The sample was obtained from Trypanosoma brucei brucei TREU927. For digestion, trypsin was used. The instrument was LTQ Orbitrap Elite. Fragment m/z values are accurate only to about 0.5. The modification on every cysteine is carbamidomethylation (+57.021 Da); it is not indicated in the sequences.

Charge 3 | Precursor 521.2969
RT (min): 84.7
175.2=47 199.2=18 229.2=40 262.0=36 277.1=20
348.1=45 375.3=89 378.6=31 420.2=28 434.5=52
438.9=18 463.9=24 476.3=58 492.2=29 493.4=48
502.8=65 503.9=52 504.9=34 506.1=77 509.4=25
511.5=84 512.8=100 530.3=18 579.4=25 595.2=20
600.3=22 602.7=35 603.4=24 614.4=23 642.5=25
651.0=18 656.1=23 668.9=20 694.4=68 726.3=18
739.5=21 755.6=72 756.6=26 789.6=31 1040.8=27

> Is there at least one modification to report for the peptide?
No, none.

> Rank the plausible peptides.
WLTQLLLDGFISR
Probability: 0.99

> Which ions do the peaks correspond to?
175.2	y1
262.0	y2 or y4++
348.1	y6++
375.3	y3
378.6	b6++
492.2	b8++
579.4	y5
614.4	a5
642.5	b5
651.0	b11++
694.4	y6 or b12++
755.6	b6
756.6	b6 iso1
1040.8	b9

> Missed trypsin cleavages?
Count: 0.

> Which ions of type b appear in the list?
b5, b6, b8, b9 and b11.

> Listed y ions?
y1, y3, y5 and y6.